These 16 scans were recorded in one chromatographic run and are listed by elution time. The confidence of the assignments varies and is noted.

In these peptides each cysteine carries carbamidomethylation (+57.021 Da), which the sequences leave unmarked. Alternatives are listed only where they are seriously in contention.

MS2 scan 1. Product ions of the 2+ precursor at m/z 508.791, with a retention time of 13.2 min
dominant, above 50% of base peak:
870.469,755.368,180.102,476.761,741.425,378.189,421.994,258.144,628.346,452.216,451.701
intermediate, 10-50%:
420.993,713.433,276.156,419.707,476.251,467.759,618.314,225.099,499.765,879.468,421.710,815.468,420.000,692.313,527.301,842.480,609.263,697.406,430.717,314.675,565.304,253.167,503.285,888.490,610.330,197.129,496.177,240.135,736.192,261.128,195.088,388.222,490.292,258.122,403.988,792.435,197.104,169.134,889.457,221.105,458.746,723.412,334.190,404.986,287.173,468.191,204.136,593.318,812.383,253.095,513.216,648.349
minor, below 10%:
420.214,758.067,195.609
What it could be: {"IRQETIEK": "45%"}
Assigned peaks:
b(2)-NH3	253.167
y(2)-H2O	258.144
y(2)	276.156
b(5)++	314.675
y(4)	490.292
b(4)	527.301
b(5)-H2O	610.330
b(5)	628.346
a(6)	713.433
b(6)-H2O	723.412
b(6)	741.425
a(7)	842.480
b(7)	870.469
Apparently also in the isolation window: IM(ox)HDENIK, 2+, precursor 508.25. Ions: b(2) 261.128, y(4) 503.285, b(4) 513.216, y(5) 618.314, y(6) 755.368

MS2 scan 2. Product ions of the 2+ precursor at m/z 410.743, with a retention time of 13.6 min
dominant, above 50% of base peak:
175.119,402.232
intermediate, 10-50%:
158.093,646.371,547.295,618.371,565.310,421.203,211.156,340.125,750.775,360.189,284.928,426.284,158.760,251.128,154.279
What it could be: {"RVYAGVR": "50%"}
Assigned peaks:
y(1)-NH3	158.093
y(1)	175.119
parent-NH3++	402.232
b(5)	547.295
y(5)	565.310
a(6)	618.371
b(6)	646.371

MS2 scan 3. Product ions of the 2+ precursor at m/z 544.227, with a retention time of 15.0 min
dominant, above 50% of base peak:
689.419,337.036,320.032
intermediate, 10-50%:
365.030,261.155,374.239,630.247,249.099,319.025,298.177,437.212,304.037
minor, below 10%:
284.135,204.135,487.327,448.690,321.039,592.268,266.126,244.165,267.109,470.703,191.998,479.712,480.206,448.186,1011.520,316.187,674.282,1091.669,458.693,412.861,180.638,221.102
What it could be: no reliable match

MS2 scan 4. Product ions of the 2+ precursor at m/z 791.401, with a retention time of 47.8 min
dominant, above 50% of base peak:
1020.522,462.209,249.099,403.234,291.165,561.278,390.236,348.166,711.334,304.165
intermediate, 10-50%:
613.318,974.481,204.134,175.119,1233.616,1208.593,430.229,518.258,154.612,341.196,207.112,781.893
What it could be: no reliable match

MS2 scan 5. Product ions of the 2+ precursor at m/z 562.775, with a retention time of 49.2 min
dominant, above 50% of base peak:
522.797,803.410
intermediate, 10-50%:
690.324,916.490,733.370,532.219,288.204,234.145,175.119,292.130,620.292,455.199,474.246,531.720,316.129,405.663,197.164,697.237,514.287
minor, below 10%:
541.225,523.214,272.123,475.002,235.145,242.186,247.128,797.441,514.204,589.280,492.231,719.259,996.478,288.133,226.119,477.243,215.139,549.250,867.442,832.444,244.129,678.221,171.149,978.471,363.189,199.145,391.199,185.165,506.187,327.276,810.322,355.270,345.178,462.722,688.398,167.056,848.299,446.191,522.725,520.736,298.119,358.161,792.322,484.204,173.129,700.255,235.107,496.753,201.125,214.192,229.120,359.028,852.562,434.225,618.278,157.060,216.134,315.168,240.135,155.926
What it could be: unidentified

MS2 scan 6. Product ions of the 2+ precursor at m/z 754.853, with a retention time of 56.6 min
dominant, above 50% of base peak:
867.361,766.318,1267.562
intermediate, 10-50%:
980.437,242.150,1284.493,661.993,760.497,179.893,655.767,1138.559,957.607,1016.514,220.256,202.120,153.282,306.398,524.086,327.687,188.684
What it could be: no peptide assigned

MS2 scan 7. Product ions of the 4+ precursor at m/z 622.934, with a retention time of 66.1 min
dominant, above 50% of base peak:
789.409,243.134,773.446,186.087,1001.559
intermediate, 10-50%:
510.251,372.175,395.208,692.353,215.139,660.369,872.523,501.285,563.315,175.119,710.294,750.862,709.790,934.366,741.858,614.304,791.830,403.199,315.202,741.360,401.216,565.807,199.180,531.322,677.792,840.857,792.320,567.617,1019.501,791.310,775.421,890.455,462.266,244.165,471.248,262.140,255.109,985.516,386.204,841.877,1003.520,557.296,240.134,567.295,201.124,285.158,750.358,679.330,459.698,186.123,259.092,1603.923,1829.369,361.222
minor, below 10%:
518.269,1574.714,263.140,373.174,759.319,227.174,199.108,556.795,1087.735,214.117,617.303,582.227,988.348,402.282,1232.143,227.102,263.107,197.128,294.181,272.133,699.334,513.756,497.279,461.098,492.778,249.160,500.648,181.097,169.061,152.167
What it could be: no confident match
Part of the spectrum fits: DRPKPVQQYDQGSVTPETTVSR, 4+, precursor 622.82. Ions: y(1) 175.119, b(2) 272.133, y(3) 361.222, y(4) 462.266, b(4) 497.279, y(5) 563.315, y(6) 692.353, y(7) 789.409, y(8) 890.455

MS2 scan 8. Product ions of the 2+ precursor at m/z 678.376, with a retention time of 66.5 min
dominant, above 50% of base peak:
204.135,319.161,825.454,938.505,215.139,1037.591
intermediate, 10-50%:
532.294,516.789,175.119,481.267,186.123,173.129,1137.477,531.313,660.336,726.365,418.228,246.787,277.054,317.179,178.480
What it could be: no reliable match

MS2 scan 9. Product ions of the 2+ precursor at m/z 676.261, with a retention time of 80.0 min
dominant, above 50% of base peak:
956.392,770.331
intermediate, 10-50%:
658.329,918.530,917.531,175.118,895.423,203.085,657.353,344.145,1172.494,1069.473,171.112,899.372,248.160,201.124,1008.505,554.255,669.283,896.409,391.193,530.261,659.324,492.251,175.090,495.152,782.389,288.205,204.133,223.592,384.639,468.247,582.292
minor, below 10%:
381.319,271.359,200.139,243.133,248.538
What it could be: no confident match

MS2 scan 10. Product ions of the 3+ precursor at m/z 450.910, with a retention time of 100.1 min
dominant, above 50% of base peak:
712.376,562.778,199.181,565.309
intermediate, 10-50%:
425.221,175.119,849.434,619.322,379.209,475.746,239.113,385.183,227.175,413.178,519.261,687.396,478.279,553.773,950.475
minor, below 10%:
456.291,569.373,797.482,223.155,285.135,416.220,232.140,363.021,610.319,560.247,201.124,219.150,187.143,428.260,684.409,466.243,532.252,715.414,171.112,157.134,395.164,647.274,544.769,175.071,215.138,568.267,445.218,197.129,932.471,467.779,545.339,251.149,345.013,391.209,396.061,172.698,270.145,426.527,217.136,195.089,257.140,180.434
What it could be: not identified

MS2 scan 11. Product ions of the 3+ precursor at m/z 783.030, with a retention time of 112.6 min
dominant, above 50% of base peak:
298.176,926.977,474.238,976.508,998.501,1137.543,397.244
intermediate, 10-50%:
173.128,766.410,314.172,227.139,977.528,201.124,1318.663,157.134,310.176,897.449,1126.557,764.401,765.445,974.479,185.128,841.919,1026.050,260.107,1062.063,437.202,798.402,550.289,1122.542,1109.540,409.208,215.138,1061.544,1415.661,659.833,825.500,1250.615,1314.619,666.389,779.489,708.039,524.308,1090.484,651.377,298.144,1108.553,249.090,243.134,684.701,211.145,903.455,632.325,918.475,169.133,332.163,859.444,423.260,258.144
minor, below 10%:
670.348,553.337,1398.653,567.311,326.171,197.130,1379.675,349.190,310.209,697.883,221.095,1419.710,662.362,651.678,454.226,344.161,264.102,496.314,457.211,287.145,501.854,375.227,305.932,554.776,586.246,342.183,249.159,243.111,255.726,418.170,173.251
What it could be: unassigned
Part of the spectrum fits: AIEIYDQVNELEK, 2+, precursor 782.40. Ions: b(2) 185.128, b(3) 314.172, y(5) 632.325, y(8) 974.479, y(9) 1137.543, y(11) 1379.675

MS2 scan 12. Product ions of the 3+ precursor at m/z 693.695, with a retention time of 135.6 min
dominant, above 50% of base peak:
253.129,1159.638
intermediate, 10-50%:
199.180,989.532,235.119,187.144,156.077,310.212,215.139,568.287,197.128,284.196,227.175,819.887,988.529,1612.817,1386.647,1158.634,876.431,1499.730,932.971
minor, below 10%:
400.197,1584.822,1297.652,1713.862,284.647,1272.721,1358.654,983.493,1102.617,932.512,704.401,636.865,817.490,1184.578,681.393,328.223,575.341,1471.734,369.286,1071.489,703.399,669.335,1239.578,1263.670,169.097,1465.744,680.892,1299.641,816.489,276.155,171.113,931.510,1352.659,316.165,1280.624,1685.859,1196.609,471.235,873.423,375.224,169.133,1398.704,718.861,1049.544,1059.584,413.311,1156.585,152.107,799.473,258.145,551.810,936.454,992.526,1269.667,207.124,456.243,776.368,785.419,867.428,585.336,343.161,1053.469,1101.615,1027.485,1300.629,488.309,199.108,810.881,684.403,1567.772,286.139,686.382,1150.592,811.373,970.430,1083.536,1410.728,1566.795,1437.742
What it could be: not identified
Part of the spectrum fits: ILGLGDIQSLVEK, 2+, precursor 692.91. Ions: b(2) 227.175, y(2) 276.155, b(3) 284.196, y(3) 375.224, y(4) 488.309, y(5) 575.341, y(6) 703.399, y(8) 931.510, y(9) 988.529, y(10) 1101.615, y(11) 1158.634

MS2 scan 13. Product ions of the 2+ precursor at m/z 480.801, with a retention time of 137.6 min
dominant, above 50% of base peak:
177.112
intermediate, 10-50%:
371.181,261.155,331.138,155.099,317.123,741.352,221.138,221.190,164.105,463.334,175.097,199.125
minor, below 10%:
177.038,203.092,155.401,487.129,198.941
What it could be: no reliable match

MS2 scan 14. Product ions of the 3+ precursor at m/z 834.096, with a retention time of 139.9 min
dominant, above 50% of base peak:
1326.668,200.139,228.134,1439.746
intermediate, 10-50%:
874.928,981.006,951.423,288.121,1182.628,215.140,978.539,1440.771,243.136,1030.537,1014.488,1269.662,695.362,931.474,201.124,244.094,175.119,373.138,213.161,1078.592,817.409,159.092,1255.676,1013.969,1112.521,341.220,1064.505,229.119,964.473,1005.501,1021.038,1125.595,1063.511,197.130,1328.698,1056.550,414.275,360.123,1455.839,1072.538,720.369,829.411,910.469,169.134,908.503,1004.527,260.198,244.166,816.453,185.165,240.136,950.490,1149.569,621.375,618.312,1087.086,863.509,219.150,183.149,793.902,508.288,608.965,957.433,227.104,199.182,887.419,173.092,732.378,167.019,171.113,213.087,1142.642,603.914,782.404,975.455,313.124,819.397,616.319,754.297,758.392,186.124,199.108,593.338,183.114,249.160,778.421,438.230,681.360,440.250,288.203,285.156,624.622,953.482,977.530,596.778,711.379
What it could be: no peptide assigned

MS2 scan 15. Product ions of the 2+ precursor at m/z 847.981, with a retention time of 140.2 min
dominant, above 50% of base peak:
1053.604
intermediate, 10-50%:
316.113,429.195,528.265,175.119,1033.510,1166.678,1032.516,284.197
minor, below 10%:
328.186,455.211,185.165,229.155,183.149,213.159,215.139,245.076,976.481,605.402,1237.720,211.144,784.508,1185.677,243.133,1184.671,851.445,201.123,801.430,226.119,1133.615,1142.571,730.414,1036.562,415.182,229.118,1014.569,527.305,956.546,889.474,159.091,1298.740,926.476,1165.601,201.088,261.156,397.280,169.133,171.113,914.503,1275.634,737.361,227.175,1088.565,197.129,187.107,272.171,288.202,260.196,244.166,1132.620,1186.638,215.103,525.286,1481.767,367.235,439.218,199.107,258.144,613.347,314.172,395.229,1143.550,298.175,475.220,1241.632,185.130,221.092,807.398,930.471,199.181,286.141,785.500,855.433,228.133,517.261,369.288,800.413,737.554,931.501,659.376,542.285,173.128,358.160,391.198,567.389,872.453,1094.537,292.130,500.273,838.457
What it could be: unassigned

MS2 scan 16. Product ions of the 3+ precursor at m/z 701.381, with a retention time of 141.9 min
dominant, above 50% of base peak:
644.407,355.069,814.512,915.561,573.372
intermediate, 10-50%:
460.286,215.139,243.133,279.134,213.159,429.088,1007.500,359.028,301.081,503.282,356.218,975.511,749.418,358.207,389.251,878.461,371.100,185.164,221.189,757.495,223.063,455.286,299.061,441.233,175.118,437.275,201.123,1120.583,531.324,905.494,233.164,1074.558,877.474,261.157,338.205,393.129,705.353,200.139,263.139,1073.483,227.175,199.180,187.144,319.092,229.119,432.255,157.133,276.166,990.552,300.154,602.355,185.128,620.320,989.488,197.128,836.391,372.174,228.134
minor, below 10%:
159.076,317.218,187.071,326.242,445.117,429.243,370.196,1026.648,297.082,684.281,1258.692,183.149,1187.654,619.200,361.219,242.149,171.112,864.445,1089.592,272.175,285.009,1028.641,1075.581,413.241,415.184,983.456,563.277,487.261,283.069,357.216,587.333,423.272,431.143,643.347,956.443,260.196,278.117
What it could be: unknown
Part of the spectrum fits: YGGAITAAMFLEEFVGEGIK, 3+, precursor 701.69. Ions: y(2) 260.196, y(3) 317.218, y(5) 503.282, y(6) 602.355, b(8) 705.353, y(7) 749.418, b(9) 836.391, y(8) 878.461, y(9) 1007.500, y(10) 1120.583

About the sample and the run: The analysed material came from Aquifex aeolicus. Recorded for this sample: strain: VF5; material: cells; medium: SME mineral medium with thiosulfate under H2/CO2; time: late exponential phase; extract: total protein extract (5% SDS), S-Trap digestion. The protease here was trypsin. Acquisition: HCD on Q Exactive.